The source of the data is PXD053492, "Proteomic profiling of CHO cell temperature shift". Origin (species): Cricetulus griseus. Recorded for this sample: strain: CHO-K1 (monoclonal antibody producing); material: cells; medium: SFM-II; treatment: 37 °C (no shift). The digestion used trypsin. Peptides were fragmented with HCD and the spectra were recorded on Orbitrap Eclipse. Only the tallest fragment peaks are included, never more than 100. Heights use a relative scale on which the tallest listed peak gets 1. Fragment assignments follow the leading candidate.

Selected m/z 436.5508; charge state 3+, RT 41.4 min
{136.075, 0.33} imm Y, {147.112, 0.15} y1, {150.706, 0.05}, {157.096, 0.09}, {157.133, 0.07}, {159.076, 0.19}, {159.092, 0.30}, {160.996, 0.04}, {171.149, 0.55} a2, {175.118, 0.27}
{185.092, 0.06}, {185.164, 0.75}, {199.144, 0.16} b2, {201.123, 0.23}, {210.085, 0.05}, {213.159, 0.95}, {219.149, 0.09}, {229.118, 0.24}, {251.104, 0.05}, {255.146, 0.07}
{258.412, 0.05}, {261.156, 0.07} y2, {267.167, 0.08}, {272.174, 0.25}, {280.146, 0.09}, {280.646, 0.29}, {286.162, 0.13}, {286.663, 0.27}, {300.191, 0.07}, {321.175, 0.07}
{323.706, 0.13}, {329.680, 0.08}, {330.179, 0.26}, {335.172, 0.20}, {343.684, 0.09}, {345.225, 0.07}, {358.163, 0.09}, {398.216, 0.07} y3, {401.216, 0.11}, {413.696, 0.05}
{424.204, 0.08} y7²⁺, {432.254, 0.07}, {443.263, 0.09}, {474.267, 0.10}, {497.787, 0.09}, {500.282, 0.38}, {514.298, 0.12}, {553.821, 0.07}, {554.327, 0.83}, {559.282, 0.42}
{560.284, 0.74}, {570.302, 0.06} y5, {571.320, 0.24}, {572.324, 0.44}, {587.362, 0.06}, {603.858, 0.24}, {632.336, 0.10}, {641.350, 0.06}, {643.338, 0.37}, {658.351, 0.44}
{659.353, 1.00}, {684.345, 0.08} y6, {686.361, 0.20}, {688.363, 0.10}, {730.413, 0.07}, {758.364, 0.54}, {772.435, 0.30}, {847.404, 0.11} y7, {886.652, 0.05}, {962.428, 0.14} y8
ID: VVFDYNTAHNK
Est. probability: 90%
Alternative assignments: none close
PTMs: none | Chemical formula: C59H86N16O18 | Calculated mass: 1306.6306 Da | Error: -0.0 ppm | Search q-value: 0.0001 | Precursor neutral mass: 1306.631 Da | Residues whose order the peaks leave open: T7-A8